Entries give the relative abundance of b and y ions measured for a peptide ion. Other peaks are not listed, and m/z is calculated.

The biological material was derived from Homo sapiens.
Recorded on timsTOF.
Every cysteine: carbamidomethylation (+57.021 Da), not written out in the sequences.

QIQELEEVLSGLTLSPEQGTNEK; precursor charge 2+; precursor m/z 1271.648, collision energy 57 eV
499.251;71 = b4
548.267;99 = y5
741.378;83 = b6
902.421;100 = y8
969.489;74 = b8
989.453;68 = y9
1102.537;26 = y10
1169.605;24 = b10

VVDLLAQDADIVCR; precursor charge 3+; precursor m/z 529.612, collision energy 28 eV
427.255;16 = b4
580.790;42 = y10²⁺
694.846;100 = y12²⁺
744.380;22 = y13²⁺
1160.573;12 = y10
1388.684;5 = y12

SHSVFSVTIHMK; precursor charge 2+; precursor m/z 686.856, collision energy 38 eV
225.098;40 = b2
278.153;45 = y2
312.130;90 = b3
411.199;89 = b4
415.212;91 = y3
528.296;25 = y4
558.267;52 = b5
629.344;100 = y5
645.299;25 = b6
728.412;23 = y6
815.444;38 = y7
845.415;11 = b8
958.499;36 = b9
962.513;46 = y8
1061.581;26 = y9
1148.613;57 = y10